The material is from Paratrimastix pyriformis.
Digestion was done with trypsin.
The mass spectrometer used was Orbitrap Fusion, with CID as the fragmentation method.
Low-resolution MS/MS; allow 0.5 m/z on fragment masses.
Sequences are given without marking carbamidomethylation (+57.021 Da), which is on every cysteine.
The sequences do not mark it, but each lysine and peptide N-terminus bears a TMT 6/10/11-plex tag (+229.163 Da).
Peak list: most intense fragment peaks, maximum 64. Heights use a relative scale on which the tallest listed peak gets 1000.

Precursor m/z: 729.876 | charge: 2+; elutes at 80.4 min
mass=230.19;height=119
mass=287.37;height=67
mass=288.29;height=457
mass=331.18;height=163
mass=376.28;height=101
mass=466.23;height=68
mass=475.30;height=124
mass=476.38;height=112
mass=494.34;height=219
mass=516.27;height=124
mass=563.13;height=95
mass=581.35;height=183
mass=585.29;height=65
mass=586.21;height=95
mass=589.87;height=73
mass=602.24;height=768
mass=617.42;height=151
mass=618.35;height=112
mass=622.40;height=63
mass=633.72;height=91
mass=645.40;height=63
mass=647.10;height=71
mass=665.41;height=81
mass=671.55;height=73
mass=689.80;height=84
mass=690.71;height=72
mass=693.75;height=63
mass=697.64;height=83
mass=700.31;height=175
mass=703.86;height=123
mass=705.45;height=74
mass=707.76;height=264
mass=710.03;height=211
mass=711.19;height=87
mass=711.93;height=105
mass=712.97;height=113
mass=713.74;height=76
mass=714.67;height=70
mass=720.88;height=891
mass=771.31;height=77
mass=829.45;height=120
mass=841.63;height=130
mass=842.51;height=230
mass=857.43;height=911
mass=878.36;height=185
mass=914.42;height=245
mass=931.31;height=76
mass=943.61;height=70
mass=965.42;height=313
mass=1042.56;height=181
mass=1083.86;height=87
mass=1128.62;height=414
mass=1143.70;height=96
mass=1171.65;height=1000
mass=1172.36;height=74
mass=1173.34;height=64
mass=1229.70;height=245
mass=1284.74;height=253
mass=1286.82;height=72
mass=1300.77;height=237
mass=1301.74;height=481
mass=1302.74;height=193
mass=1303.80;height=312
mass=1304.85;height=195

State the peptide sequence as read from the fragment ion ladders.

Given a precursor m/z of 729.876 and a charge of 2+, the neutral mass equals 1457.737 Da.

The y-ion series, read from the C-terminus, with a start of 19.018 (water plus a proton):
y2 288.29: +269.27 = a gap (could be L/I + R, in either order)
y 602.24: +313.95 = a gap (could be Q + W, in either order)
y 878.36: +276.12 = a gap (could be E + F, or E + M(+15.99), or L/I + Y, in either order)
y 965.42: +87.06 = S
y 1128.62: +163.20 = Y
Gap from the last y ion to MH+: 330.12 = T with the terminal +229.16

Beginning at a proton (1.007), read the b ions from the N-terminus:
b1 331.18: +330.17 = T with the terminal +229.16
b2 494.34: +163.16 = Y
b3 581.35: +87.01 = S
b5 857.43: +276.08 = a gap (could be E + F, or E + M(+15.99), or L/I + Y, in either order)
b6 914.42: +56.99 = G
b7 1042.56: +128.14 = Q
b8 1171.65: +129.09 = E
b9 1284.74: +113.09 = L/I
MH+ minus water minus the last b ion: 155.99 = R

These steps get as far as TYS[276.08]GQELR, leaving the gaps open. I and L are not distinguished.

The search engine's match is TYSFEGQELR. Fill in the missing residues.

The gap of 276.08 is FE, calculated 276.111.
Its calculated mass is 1457.735 Da, and the precursor gives 1457.737.

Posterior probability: 0.99
Explained peaks: 1171.65 (b8), 857.43 (b5), 720.88 (prec-H2O 2+), 602.24 (y5), 288.29 (y2), 1128.62 (y9), 965.42 (y8), 1284.74 (b9), 914.42 (b6), 494.34 (b2), 878.36 (y7), 581.35 (b3), 1042.56 (b7), 700.31 (a4), 331.18 (b1), 829.45 (a5), 466.23 (a2), 585.29 (y5-NH3)